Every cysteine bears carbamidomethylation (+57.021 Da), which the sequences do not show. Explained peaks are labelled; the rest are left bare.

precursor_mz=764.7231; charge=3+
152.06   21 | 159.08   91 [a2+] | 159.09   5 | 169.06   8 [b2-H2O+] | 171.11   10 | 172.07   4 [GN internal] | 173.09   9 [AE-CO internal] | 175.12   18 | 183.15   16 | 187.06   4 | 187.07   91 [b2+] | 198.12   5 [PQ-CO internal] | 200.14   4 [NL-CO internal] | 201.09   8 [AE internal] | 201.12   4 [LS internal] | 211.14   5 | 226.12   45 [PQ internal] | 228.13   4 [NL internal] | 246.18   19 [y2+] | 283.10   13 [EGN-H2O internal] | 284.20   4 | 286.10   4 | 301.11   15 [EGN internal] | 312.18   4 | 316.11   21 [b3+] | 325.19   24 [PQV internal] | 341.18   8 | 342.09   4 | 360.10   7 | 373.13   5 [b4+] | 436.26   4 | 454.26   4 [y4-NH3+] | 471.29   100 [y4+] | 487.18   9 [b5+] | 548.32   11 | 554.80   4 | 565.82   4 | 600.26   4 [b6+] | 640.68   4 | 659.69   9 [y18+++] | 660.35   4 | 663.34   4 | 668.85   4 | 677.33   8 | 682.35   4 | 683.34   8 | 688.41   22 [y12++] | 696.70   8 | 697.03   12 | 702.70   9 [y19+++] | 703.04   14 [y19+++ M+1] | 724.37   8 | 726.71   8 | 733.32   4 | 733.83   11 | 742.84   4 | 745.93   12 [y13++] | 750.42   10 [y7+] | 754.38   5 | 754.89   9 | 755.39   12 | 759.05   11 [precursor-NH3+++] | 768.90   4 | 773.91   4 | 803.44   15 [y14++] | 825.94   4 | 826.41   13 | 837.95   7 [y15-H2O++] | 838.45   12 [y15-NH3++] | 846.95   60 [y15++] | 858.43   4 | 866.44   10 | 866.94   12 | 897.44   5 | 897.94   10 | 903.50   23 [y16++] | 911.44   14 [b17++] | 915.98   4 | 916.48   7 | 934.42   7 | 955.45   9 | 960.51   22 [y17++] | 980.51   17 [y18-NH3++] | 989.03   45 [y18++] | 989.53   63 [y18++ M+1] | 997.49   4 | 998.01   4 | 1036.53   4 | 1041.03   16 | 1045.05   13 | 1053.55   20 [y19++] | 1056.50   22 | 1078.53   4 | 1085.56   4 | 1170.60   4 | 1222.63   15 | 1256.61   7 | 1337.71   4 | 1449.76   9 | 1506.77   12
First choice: DAEGNLSDDKLREVAAHPQVK
Confidence: confident
Modifications: none
Formula: C96H158N30O35
Theoretical neutral mass: 2291.1506 Da
Explained intensity: 65%
Backbone bonds with an ion: 11 of 20
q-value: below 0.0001
From protein: Glutamate synthase family protein (SPO3272, Q5LND9)
Position in protein: 216-236
Order not shown by the fragments: D1-A2, K10-V14, A15-H17, P18-Q19, V20-K21
Another precursor seems to contribute: GLTSLTEYDSGKTR (2+, m/z 764.39): 171.11 = b2+; 175.12 = y1+; 548.32 = y5+; 663.34 = y6+; 826.41 = y7+; 955.45 = y8+; 1056.50 = y9+; 1256.61 = y11+

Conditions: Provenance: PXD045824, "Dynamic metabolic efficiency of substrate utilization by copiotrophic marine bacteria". The study covers Alteromonas macleodii and Ruegeria pomeroyi DSS-3. Sample conditions: strain: DSS-3; material: cells; medium: glucose + acetate. Proteolytic enzyme: trypsin. The mass spectrometer used for acquisition was Orbitrap Fusion.